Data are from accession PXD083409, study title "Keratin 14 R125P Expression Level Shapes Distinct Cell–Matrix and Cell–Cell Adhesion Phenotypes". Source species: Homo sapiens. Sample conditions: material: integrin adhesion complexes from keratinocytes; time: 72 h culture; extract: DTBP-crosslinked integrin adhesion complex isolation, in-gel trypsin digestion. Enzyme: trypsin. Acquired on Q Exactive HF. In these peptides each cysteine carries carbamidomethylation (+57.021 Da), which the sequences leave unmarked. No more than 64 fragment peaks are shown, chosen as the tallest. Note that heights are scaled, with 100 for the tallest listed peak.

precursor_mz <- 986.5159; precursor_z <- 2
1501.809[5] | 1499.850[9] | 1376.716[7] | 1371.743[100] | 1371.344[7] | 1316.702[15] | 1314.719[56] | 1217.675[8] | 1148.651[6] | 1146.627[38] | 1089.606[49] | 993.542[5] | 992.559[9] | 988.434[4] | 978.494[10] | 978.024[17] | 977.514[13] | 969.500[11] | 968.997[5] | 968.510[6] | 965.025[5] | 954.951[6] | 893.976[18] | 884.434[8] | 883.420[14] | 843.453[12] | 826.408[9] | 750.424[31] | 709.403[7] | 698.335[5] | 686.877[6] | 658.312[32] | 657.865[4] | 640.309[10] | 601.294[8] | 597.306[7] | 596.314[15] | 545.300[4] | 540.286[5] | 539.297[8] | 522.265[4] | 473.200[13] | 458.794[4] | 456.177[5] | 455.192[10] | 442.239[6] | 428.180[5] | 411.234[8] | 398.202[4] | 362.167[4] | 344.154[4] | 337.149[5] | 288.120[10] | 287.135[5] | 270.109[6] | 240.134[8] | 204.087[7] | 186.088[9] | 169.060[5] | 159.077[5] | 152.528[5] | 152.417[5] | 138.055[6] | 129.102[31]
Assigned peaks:
* 442.239 = y4
* 539.297 = y5 +P
* 596.314 = y6 +G
* 709.403 = y7 +L
* 992.559 = y10 +P[Oxidation]GL
* 1089.606 = y11 +P
* 545.300 = y11^2
* 1146.627 = y12 +G
* 1217.675 = y13 +A
* 1314.719 = y14 +P
* 657.865 = y14^2
* 1371.743 = y15 +G
* 1499.850 = y16 +K
* 750.424 = y16^2
* 843.453 = y18^2 +GE
* 893.976 = y19^2 +T
* 186.088 = b2 +GQ
* 287.135 = b3 +T
* 344.154 = b4 +G
* 473.200 = b5 +E
* 601.294 = b6 +K
* 658.312 = b7 +G
* 826.408 = b9 +PA
* 883.420 = b10 +G
* 1376.716 = b15
* 522.265 = y5-NH3
* 169.060 = b2-NH3
* 270.109 = b3-NH3
* 455.192 = b5-H2O
* 456.177 = b5-NH3
* 640.309 = b7-H2O
* 977.514 = prec-H2O^2
* 159.077 = TG internal
* 288.120 = TGE internal
* 978.024 = prec-H2O^2 13C
Top hit: GQTGEKGPAGPP[Oxidation]GLLGPP[Oxidation]GPR
Match probability: 65%
Observed mass: 1971.017 Da